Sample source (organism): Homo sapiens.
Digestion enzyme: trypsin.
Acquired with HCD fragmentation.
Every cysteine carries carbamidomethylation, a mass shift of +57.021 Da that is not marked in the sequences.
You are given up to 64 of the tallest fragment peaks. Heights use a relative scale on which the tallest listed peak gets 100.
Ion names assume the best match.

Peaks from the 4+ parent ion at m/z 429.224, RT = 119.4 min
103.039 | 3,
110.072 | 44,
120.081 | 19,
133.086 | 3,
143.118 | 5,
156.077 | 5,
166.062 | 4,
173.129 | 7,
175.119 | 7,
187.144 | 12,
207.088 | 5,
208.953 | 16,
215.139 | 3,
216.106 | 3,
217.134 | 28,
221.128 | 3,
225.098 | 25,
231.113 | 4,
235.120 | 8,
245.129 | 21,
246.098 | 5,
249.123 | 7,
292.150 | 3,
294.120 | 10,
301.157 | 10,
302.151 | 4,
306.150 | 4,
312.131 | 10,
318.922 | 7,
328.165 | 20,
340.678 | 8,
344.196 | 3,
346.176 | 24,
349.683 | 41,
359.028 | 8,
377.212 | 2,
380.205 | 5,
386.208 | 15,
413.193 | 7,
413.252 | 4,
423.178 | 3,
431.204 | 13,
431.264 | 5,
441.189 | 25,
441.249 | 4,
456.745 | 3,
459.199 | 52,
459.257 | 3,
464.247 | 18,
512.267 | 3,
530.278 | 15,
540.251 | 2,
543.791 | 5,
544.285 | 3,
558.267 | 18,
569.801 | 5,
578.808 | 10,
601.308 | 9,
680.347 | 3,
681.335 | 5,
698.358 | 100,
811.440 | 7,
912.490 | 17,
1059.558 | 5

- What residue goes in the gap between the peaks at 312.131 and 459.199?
  Gap: 147.068 | Match: phenylalanine (F) | Residue mass: 147.068

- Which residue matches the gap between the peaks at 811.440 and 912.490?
  Between the peaks lies a gap of 101.050, matching threonine (T), for which the residue mass is 101.048.

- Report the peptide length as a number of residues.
  Length: 15 residues.

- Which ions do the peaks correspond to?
  - y1 +R, 175.119
- y3 +TT, 377.212
- y4 +S, 464.247
- y5 +H, 601.308
- y5^2, 301.157
- y6 +P, 698.358
- y6^2, 349.683
- y7 +I, 811.440
- y8 +T, 912.490
- y8^2, 456.745
- y9 +F, 1059.558
- y9^2, 530.278
- y10^2 +P, 578.808
- y10^3, 386.208
- b2 +HS, 225.098
- b3 +S, 312.131
- b4 +F, 459.199
- b5 +V, 558.267
- b6^2 +P, 328.165
- y5-18^2, 292.150
- y6-18, 680.347
- y6-17, 681.335
- y6-18^2, 340.678
- y10-18^2, 569.801
- b2-18, 207.088
- b3-18, 294.120
- b4-18, 441.189
- b5-18, 540.251
- a4, 431.204
- int(TI-28), 187.144
- int(TI), 215.139
- int(PF-28), 217.134
- int(FT-28), 221.128
- int(FT-18), 231.113
- int(PH), 235.120
- int(PF), 245.129
- int(FT), 249.123
- int(FVP), 344.196
- int(PFT), 346.176
- int(PFTI), 459.257
- Imm-H, 110.072
- Imm-F, 120.081

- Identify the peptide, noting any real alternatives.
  {"HSSFVPFTIPHSTTR": 0.99}

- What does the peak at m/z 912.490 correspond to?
  Peak at m/z 912.490, assigned y8: the last 8 residues (TIPHSTTR), charge 1+.

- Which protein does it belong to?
  Cytochrome P450 1A1 (CYP1A1, P04798), residues 378 to 392.

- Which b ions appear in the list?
  b2, b3, b4, b5 and b6.

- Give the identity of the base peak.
  m/z 698.358 is assigned as y6, that is, the last 6 residues (PHSTTR), charge 1+.